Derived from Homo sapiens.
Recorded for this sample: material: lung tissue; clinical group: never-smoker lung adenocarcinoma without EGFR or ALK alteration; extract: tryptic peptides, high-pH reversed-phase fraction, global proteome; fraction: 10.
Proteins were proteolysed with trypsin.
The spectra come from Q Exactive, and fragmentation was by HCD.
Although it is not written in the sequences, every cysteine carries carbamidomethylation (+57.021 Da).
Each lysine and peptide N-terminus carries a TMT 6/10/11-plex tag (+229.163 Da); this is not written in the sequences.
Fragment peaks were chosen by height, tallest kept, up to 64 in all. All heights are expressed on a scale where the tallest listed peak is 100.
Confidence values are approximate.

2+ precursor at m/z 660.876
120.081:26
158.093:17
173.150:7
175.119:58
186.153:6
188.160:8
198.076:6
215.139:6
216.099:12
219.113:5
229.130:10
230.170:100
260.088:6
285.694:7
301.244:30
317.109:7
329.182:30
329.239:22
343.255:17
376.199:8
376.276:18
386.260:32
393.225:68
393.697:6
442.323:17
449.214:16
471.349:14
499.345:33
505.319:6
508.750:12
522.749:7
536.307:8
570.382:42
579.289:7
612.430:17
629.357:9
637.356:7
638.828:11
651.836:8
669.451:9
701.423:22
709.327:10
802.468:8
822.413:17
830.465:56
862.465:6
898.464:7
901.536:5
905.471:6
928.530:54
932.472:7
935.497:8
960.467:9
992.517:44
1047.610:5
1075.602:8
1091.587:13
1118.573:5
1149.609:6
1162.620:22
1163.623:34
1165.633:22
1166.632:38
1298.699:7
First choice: VGILGSGDFAR
Conf.: near certain, 99%
Explained intensity: 53%
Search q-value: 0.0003
Protein match: Metalloreductase STEAP3 (STEAP3, Q658P3)
Protein positions: 31-41
Measured neutral mass: 1319.737 Da
Assignments:
m/z 230.170: whole tag
m/z 393.225: y_3
m/z 175.119: y_1
m/z 928.530: b_8
m/z 992.517: y_10
m/z 499.345: b_3
m/z 386.260: b_2
m/z 301.244: a_1
m/z 120.081: F immonium
m/z 329.239: b_1
m/z 822.413: y_8
m/z 612.430: b_4
m/z 158.093: y_1-NH3
m/z 471.349: a_3
m/z 709.327: y_7
m/z 229.130: y_2-NH3
m/z 669.451: b_5
m/z 376.199: y_3-NH3
m/z 935.497: y_9
m/z 1075.602: b_9
m/z 317.109: int. GSGD
m/z 260.088: int. SGD
m/z 219.113: int. FA
m/z 1047.610: a_9